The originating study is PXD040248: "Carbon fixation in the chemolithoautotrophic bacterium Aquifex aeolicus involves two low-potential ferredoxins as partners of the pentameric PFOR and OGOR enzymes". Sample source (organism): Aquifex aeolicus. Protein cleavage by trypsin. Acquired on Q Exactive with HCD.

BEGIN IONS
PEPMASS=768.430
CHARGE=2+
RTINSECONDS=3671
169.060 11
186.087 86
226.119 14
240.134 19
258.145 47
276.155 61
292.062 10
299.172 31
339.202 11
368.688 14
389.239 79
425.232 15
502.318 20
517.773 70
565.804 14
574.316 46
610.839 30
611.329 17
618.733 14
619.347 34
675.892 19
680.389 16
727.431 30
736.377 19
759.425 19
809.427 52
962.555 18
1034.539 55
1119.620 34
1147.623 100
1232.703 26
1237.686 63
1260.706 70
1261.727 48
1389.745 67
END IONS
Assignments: 276.155 is y(2) +EK; 389.239 is y(3) +L; 502.318 is y(4) +I; 727.431 is y(6) +PQ; 1237.686 is y(10); 619.347 is y(10)^2; 675.892 is y(11)^2 +L; 186.087 is b(2) +AN; 299.172 is b(3) +L; 680.389 is b(6) +PQR; 809.427 is b(7) +E; 1034.539 is b(9) +PQ; 517.773 is b(9)^2; 1147.623 is b(10) +I; 574.316 is b(10)^2; 1260.706 is b(11) +L; 1389.745 is b(12) +E; 258.145 is y(2)-H2O; 610.839 is y(10)-NH3^2; 169.060 is b(2)-NH3; 565.804 is b(10)-NH3^2; 1119.620 is a(10); 1232.703 is a(11); 759.425 is precursor-H2O^2; 226.119 is int. PQ; 339.202 is int. LPQ; 736.377 is int. PQREPQ
Leading candidate: ANLPQREPQILEK
ID confidence: 0.99
Could also be: none close
PTMs: none; Theoretical neutral mass: 1534.8467 Da; Backbone bonds with an ion: 8 of 12; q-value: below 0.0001; Source protein: Isoleucine--tRNA ligase (ileS, O66651); Neutral mass: 1534.845 Da; Residues the ladder does not order: A1-N2, P4-R6, P8-Q9